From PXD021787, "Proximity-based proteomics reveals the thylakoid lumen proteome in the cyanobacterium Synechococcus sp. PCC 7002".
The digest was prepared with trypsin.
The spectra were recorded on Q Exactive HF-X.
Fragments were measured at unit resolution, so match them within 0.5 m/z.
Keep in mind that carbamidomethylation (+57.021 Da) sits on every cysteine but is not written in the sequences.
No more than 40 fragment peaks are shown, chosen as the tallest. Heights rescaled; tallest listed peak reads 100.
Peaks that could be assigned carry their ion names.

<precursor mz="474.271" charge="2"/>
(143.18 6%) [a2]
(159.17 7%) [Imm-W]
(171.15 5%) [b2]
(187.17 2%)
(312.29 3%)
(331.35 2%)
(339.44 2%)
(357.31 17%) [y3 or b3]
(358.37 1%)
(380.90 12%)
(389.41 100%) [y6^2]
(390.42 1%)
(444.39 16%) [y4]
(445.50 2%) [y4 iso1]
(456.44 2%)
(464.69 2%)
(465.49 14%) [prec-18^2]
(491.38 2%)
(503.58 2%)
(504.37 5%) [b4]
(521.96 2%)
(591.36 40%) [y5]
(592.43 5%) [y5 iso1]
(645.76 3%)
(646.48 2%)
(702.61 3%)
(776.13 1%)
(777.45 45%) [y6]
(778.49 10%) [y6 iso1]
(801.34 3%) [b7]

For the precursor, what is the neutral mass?
946.527 Da [(m/z − 1.00728) × 2].

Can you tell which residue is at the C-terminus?
Lysine, symbol K.

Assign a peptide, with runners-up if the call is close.
GLWFSPLK (very high)

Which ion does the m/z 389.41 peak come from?
The peak at m/z 389.41 is assigned to y6^2, which represents the last 6 residues (WFSPLK), charge 2+.

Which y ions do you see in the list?
y4, y5 and y6.